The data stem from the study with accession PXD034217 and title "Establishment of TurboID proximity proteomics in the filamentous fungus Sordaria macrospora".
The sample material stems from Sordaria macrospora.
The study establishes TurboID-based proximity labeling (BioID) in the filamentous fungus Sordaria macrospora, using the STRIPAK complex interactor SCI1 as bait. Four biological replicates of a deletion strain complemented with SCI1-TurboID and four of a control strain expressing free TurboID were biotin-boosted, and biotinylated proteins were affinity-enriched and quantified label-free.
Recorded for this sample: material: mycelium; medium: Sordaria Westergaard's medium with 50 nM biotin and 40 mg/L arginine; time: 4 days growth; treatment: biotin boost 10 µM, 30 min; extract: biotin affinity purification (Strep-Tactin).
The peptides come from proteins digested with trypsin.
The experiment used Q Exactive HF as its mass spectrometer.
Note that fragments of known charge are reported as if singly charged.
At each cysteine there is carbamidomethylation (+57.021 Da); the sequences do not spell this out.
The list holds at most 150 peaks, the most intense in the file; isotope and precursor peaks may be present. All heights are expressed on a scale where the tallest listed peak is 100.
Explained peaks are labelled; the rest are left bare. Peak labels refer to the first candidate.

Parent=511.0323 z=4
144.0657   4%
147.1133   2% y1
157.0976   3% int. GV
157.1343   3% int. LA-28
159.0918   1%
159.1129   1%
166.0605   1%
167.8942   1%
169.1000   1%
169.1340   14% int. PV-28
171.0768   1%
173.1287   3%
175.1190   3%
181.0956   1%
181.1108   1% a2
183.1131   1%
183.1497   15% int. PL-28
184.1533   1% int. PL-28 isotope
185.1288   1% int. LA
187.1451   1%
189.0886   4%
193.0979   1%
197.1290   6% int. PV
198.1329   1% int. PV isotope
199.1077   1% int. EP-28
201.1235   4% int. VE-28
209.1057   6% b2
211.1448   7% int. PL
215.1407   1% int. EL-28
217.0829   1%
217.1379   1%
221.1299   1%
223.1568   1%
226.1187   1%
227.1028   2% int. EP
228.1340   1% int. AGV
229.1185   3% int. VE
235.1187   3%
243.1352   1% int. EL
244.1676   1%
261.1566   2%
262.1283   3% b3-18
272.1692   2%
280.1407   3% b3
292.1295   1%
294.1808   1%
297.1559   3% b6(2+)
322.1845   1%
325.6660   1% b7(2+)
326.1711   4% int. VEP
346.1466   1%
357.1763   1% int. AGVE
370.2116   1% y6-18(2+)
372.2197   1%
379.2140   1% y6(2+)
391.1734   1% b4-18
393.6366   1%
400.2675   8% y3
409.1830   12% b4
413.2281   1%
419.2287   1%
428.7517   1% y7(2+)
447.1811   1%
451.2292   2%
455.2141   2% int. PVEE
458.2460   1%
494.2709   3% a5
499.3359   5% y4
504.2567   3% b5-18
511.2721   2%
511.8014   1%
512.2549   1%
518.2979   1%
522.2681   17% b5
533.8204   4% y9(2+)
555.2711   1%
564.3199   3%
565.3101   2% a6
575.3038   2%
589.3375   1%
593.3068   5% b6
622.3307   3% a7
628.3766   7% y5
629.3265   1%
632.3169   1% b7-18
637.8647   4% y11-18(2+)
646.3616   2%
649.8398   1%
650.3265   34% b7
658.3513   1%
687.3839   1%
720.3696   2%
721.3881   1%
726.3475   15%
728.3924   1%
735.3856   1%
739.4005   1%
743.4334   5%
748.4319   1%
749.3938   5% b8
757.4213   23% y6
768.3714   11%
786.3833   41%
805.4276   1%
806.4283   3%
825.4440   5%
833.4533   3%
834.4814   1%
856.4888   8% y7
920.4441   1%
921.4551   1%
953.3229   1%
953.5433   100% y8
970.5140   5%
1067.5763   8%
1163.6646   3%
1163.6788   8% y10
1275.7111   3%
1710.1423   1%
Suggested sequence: HAAELAGVEPLPVEEVPRK
Match confidence: very high, 99%
Other contenders: none found
Mods: none | Elemental formula: C91H149N25O28 | Theoretical neutral mass: 2040.1004 Da | Precursor mass error: -0.1 ppm | Intensity explained: 67% | Cleavages seen: 16 of 18 | Precursor neutral mass: 2040.100 Da